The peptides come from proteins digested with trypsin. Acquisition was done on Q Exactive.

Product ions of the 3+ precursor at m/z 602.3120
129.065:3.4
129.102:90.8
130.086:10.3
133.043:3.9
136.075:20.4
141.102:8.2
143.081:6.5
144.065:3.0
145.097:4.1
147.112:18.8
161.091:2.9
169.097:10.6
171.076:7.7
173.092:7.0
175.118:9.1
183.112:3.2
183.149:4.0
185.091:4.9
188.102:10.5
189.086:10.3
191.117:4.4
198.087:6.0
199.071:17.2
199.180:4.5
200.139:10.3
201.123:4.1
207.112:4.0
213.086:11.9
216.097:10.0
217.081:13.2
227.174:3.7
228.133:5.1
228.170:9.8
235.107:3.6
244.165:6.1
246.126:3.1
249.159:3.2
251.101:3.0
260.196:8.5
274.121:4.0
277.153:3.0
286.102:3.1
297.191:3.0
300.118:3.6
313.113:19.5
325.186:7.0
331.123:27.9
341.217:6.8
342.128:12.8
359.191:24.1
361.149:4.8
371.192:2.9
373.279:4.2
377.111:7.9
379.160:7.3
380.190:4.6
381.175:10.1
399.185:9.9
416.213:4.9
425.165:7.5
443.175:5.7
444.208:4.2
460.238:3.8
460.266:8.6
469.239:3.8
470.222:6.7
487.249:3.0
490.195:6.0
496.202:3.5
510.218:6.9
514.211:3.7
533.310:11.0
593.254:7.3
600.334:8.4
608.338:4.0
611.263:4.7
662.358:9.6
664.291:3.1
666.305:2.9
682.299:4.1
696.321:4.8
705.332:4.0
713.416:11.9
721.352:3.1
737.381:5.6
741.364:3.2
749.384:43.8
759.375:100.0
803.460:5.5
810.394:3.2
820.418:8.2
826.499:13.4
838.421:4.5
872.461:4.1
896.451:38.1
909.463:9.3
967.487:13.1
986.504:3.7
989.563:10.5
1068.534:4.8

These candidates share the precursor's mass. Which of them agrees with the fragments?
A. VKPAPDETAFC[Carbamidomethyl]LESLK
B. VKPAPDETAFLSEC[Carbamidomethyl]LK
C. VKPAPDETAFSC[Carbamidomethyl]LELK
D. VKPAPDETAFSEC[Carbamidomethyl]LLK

(D)
Matching the b and y ions to the spectrum gives 12 for A, 12 for B, 13 for C and 15 for D.

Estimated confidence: 0.99
Ion assignments: {"129.102": "y1-H2O", "130.086": "y1-NH3", "133.043": "imm C(cam)", "147.112": "y1", "228.170": "b2", "260.196": "y2", "297.191": "internal-KPA", "342.128": "internal-PDE", "373.279": "y3", "377.111": "internal-SEC[Carbamidomethyl]", "381.175": "internal-PAPD", "443.175": "internal-PDET", "490.195": "internal-SEC[Carbamidomethyl]L", "510.218": "internal-PAPDE", "514.211": "internal-PDETA", "533.310": "y4", "608.338": "b6", "611.263": "internal-PAPDET", "662.358": "y5", "696.321": "y12-H2O^2+", "705.332": "y12^2+", "737.381": "b7", "749.384": "y6", "820.418": "b8-H2O", "838.421": "b8", "896.451": "y7", "909.463": "b9", "967.487": "y8", "1068.534": "y9"}